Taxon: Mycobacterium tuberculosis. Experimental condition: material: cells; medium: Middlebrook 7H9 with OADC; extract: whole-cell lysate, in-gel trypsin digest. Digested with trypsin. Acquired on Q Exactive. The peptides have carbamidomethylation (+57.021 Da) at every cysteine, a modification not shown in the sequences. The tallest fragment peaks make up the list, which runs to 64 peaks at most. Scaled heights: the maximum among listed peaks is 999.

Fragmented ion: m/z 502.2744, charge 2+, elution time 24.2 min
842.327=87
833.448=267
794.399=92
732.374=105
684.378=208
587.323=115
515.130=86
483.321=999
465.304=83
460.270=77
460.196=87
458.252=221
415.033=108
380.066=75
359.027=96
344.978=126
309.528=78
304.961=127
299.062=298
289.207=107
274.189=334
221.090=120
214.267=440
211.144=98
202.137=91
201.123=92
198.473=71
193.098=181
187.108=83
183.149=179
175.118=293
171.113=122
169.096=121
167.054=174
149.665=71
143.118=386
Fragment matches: a2 = 143.118; b2 = 171.113; y1 = 175.118; y2 = 274.189; y8-NH3++ = 458.252; y6 = 732.374; y7 = 833.448
First choice: AVTSEELVR [98%]
Mods: none | Monoisotopic mass: 1002.5346 Da | Matched intensity: 27% | Bond coverage: 4 of 8 | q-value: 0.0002 | Protein match: Putative amidase AmiA2 (amiA2, P9WQ99) | Protein's organism: Mycobacterium tuberculosis | Measured neutral mass: 1002.534 Da | Stretches of unproven order: A1-V2, S4-L7